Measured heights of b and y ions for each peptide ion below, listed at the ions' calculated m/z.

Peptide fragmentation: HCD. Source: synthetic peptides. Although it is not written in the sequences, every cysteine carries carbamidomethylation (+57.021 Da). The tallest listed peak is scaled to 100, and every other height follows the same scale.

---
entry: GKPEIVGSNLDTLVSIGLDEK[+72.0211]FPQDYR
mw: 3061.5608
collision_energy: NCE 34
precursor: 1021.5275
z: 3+
data:
- [678.321, 100, "y5"]
- [338.182, 72, "y2"]
- [1439.680, 45, "y11"]
- [1269.575, 42, "y9"]
- [175.119, 42, "y1"]
- [825.389, 41, "y6"]
- [1154.548, 23, "y8"]
- [1025.505, 20, "y7"]
- [1423.779, 17, "b14"]
- [1211.627, 15, "b12"]
- [1639.796, 14, "y13"]
- [882.468, 13, "b9"]
- [1382.659, 11, "y10"]
- [1552.764, 11, "y12"]
- [453.209, 11, "y3"]
- [525.303, 10, "b5"]
- [186.124, 9, "b2"]
- [995.552, 9, "b10"]
- [820.402, 7, "y13^2"]
- [1034.515, 7, "y17^2"]

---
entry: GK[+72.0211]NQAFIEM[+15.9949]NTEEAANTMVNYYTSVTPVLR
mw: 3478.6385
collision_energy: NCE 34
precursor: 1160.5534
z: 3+
data:
- [484.324, 100, "y4"]
- [872.520, 89, "y8"]
- [1035.583, 86, "y9"]
- [585.372, 72, "y5"]
- [175.119, 72, "y1"]
- [1312.690, 69, "y11"]
- [1411.758, 46, "y12"]
- [1198.647, 41, "y10"]
- [258.145, 39, "b2"]
- [771.472, 34, "y7"]
- [372.188, 21, "b3"]
- [288.203, 20, "y2"]
- [500.246, 16, "b4"]
- [684.440, 16, "y6"]

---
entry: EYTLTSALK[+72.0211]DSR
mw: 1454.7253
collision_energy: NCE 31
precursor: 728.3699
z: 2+
data:
- [949.495, 100, "y8"]
- [175.119, 66, "y1"]
- [262.151, 64, "y2"]
- [848.447, 63, "y7"]
- [761.415, 45, "y6"]
- [1163.627, 44, "y10"]
- [690.378, 43, "y5"]
- [394.161, 39, "b3"]
- [293.113, 38, "b2"]
- [577.294, 32, "y4"]
- [1062.579, 29, "y9"]
- [377.178, 21, "y3"]
- [381.211, 8, "y6^2"]
- [608.293, 3, "b5"]
- [424.727, 3, "y7^2"]
- [766.362, 1, "b7"]
- [540.285, 1, "b9^2"]

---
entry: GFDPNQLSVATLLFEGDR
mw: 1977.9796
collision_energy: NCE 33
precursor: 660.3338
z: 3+
data:
- [175.119, 100, "y1"]
- [623.278, 84, "y5"]
- [736.362, 54, "y6"]
- [347.167, 33, "y3"]
- [476.210, 33, "y4"]
- [205.097, 21, "b2"]
- [1021.531, 20, "y9"]
- [950.494, 18, "y8"]
- [320.124, 15, "b3"]
- [849.446, 15, "y7"]
- [1243.632, 11, "b12"]

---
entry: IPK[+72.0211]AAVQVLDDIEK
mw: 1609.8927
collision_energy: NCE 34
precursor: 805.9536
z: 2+
data:
- [749.412, 100, "y13^2"]
- [1200.647, 76, "y11"]
- [1129.610, 51, "y10"]
- [411.260, 51, "b3"]
- [1058.573, 32, "y9"]
- [1400.763, 29, "y12"]
- [959.504, 29, "y8"]
- [147.113, 29, "y1"]
- [732.377, 25, "y6"]
- [276.155, 23, "y2"]
- [831.446, 23, "y7"]
- [504.266, 23, "y4"]
- [619.293, 21, "y5"]
- [482.297, 19, "b4"]
- [879.530, 16, "b8"]
- [389.239, 15, "y3"]
- [211.144, 14, "b2"]
- [553.334, 14, "b5"]
- [780.461, 12, "b7"]
- [1222.668, 9, "b11"]
- [652.403, 9, "b6"]
- [668.380, 5, "b12^2"]
- [1497.816, 5, "y13"]
- [390.734, 4, "b7^2"]

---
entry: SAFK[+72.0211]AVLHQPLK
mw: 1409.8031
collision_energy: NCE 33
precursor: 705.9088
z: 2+
data:
- [905.557, 100, "y8"]
- [357.250, 54, "y3"]
- [834.520, 45, "y7"]
- [735.451, 38, "y6"]
- [1105.673, 36, "y9"]
- [147.113, 34, "y1"]
- [626.874, 32, "y10^2"]
- [1054.568, 30, "b9"]
- [622.367, 30, "y5"]
- [553.340, 22, "y9^2"]
- [577.298, 17, "b5"]
- [1252.741, 16, "y10"]
- [159.076, 15, "b2"]
- [506.261, 15, "b4"]
- [926.509, 14, "b8"]
- [260.197, 13, "y2"]
- [676.366, 13, "b6"]
- [485.308, 12, "y4"]
- [306.145, 9, "b3"]
- [527.788, 8, "b9^2"]
- [662.393, 5, "y11^2"]
- [1264.705, 5, "b11"]
- [789.451, 5, "b7"]